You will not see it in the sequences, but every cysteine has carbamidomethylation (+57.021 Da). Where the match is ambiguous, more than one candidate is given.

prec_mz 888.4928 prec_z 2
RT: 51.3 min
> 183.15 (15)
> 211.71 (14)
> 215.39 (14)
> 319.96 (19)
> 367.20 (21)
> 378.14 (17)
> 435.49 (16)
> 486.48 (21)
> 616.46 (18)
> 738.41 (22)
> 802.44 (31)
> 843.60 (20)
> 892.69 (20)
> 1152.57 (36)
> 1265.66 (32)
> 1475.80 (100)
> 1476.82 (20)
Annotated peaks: 367.20 = y3, 1152.57 = y10, 1265.66 = y11, 1475.80 = y13, 738.41 = y13²⁺, 802.44 = y14²⁺
Candidate peptides:
  TAKPLIDEIDSILGYK: very likely, 90%
Modified residues: none
Molecular formula: C81H134N18O26
Calculated mass: 1774.9717 Da
Precursor error: -0.3 ppm
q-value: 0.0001
Protein: [acyl-carrier-protein] S-malonyltransferase (CTHT_0045090, G0S9A1)
Position in protein: 81-96
Observed mass: 1774.971 Da
Order not fixed by the main ion series: T1-A2, P4-L5, D7-L13, G14-K16

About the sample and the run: The origin of the sample is Thermochaetoides thermophila. Sample conditions: material: purified mitochondrial complex I. Peptides were produced with trypsin as the protease. Recorded with HCD fragmentation (instrument: Orbitrap Fusion Lumos).